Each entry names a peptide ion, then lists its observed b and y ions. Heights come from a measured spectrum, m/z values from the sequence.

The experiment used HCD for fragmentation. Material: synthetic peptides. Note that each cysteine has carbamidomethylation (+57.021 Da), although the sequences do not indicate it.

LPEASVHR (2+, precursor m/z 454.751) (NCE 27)
(175.12,30) y1 / (211.14,40) b2 /
(312.18,20) y2 / (340.19,20) b3 /
(349.68,10) y6++ / (398.21,999) y7++ /
(411.25,20) y3 / (498.28,60) y4 /
(569.32,150) y5 / (698.36,190) y6 /
(795.41,90) y7

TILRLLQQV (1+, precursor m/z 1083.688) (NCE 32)
(215.14,568) b2 / (328.22,353) b3 /
(484.32,940) b4 / (597.41,235) b5 /
(710.49,431) b6 / (838.55,568) b7 /
(966.61,999) b8 / (982.64,255) y8

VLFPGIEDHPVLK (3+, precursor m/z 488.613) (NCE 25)
(147.11,20) y1 / (213.16,280) b2 /
(260.20,40) y2 / (360.23,30) b3 /
(456.32,60) y4 / (475.77,10) y8++ /
(504.28,70) y9++ / (552.81,999) y10++ /
(593.38,50) y5 / (626.34,719) y11++ /
(682.88,30) y12++ / (708.40,30) y6 /
(837.45,60) y7 / (950.53,10) y8 /
(1007.55,60) y9 / (1104.60,20) y10 /
(1105.57,20) b10

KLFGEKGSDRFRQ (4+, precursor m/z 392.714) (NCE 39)
(147.08,93) y1 / (242.19,27) b2 /
(303.18,67) y2 / (303.68,266) y4++ /
(331.85,27) y8+++ / (361.19,53) y5++ /
(389.25,13) b3 / (393.87,40) y10+++ /
(404.71,80) y6++ / (433.22,999) y7++ /
(442.89,80) y11+++ / (446.28,27) b4 /
(450.25,160) y3 / (497.26,426) y8++ /
(561.79,107) y9++ / (590.30,759) y10++ /
(606.35,67) y4 / (663.83,360) y11++ /
(865.43,13) y7

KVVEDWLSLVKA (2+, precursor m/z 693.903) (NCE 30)
(218.15,999) y2 / (228.17,361) b2 /
(317.22,213) y3 / (327.24,149) b3 /
(430.30,64) y4 / (456.28,85) b4 /
(479.26,43) b8++ / (517.33,191) y5 /
(571.31,149) b5 / (630.42,85) y6 /
(757.39,106) b6 / (816.50,149) y7 /
(870.47,191) b7 / (931.52,149) y8 /
(957.50,213) b8 / (1060.57,255) y9 /
(1070.59,468) b9 / (1159.64,595) y10 /
(1169.66,553) b10 / (1258.70,191) y11

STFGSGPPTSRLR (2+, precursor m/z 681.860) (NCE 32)
(175.12,999) y1 / (189.09,310) b2 /
(288.20,200) y2 / (393.18,210) b4 /
(413.75,589) y7++ / (442.26,310) y8++ /
(485.78,210) y9++ / (514.29,280) y10++ /
(587.82,719) y11++ / (638.34,300) y12++ /
(826.49,250) y7 / (883.51,120) y8 /
(970.54,170) y9 / (1027.56,260) y10 /
(1075.52,220) b11 / (1174.63,100) y11 /
(1188.60,260) b12

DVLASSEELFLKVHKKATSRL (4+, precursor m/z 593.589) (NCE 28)
(132.10,12) y1 / (215.10,308) b2 /
(328.19,99) b3 / (399.22,37) b4 /
(402.26,12) y7++ / (470.79,25) y8++ /
(520.32,25) y9++ / (547.32,25) y5 /
(557.34,25) y14+++ / (584.37,37) y10++ /
(600.36,37) y15+++ / (629.37,111) y16+++ /
(640.91,37) y11++ / (658.38,567) y17+++ /
(675.41,37) y6 / (682.06,863) y18+++ /
(714.45,148) y12++ / (719.75,999) y19+++ /
(770.99,74) y13++ / (835.51,49) y14++ /
(900.03,37) y15++ / (943.55,49) y16++ /
(987.06,86) y17++ / (1022.58,25) y18++